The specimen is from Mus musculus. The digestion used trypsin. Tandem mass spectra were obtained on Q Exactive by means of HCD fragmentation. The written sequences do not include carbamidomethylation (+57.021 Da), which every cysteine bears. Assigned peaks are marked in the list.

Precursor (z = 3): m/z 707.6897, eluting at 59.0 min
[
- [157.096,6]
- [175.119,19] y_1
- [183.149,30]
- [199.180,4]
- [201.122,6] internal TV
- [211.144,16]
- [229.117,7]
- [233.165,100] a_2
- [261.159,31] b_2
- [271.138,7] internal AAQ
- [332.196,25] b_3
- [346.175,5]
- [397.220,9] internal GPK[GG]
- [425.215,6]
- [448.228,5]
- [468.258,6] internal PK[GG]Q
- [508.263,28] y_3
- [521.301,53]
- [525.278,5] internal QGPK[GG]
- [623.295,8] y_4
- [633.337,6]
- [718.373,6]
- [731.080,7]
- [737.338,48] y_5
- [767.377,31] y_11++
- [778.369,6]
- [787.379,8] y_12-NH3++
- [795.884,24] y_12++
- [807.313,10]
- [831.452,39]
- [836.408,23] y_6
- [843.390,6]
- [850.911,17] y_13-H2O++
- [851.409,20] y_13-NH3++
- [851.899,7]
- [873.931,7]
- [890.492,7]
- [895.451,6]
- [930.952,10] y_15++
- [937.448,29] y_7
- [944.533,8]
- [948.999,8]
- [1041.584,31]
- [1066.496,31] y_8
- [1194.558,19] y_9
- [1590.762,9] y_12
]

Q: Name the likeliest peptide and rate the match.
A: FIAAQGPK[GG]QETVNDFWR
Confidence in the match: confident

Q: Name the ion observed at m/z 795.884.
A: The ion y_12++ gives the peak at m/z 795.884; it corresponds to the last 12 residues (GPKQETVNDFWR), charge 2+.

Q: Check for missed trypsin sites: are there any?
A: No site was missed.

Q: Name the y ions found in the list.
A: y1, y3, y4, y5, y6, y7, y8, y9, y11, y12 and y15.